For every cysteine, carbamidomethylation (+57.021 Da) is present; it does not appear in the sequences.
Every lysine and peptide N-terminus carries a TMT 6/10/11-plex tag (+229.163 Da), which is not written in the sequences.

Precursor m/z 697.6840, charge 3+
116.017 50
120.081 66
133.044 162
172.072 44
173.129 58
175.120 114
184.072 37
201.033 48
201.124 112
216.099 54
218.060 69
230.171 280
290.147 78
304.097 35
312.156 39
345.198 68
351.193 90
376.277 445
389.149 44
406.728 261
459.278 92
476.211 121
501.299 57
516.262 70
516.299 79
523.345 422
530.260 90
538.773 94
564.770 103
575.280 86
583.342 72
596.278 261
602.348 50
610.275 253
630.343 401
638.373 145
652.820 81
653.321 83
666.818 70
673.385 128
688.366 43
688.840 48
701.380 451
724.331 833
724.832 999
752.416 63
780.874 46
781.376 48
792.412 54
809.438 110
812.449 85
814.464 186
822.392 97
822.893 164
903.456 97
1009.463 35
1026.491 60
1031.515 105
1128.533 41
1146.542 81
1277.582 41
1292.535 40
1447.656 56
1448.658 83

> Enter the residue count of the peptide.
19 residues.

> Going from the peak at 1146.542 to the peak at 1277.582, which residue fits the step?
That is a gap of 131.040, so it matches methionine (M) (residue mass 131.040).

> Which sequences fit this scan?
GTAGNALMDGASQLVGEN[Deamidated]R (0.99)

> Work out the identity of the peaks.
{"175.120": "y1", "216.099": "GAS internal", "230.171": "intact tag", "290.147": "y2", "304.097": "MDG internal", "459.278": "b3", "476.211": "y4", "516.262": "y10 2+", "516.299": "b4", "564.770": "y11-H2O 2+", "575.280": "y5", "602.348": "a5", "630.343": "b5", "673.385": "a6", "688.366": "y6", "701.380": "b6", "814.464": "b7", "903.456": "y8", "1031.515": "y10", "1128.533": "y11-H2O", "1146.542": "y11", "1277.582": "y12"}

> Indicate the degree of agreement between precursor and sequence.
Compared with the calculated m/z (697.6828), the error amounts to +1.7 ppm.

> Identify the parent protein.
Fibrinogen beta chain (Fgb, Q8K0E8), residues 367 to 385.

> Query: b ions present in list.
b3, b4, b5, b6 and b7.